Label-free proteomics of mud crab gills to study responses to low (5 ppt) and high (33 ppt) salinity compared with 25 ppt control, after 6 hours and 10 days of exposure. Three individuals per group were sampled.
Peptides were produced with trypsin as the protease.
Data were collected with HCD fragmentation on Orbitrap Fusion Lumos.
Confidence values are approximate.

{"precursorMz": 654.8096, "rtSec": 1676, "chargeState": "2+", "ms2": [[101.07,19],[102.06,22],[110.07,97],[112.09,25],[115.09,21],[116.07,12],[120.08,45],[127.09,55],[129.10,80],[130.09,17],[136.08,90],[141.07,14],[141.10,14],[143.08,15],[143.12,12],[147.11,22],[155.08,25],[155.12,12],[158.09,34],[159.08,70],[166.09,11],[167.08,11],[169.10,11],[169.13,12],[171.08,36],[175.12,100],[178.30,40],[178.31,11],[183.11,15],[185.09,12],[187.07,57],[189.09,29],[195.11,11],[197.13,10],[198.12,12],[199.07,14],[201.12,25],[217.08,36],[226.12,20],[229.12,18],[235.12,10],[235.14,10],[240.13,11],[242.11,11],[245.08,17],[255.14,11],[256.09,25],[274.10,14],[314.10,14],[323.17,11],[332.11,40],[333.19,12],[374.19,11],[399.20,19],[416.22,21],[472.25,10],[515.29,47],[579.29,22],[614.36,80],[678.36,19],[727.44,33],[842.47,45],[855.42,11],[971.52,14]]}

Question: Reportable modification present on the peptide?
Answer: Yes, the following: oxidation on M9.

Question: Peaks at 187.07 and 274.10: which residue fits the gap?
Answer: The gap equals 87.03 and corresponds to serine (S), which has a residue mass of 87.03.

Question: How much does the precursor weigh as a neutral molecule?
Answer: 1307.605 Da, obtained as 2 × (m/z − 1.00728).

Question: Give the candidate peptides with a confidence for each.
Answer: DASEDIVVM(ox)GTR (99%)

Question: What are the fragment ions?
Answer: 102.06 immonium E | 112.09 immonium R-17 | 158.09 y1-17 | 159.08 a2 | 175.12 y1 | 187.07 b2 | 256.09 b3-18 | 274.10 b3 | 314.10 int(SED-18) | 332.11 int(SED) | 333.19 y3 | 416.22 y4-64 | 515.29 y5-64 | 579.29 y5 | 614.36 y6-64 | 678.36 y6 | 727.44 y7-64 | 842.47 y8-64 | 971.52 y9-64

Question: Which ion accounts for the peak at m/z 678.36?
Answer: m/z 678.36 is labelled y6, which refers to the last 6 residues (VVMGTR), charge 1+.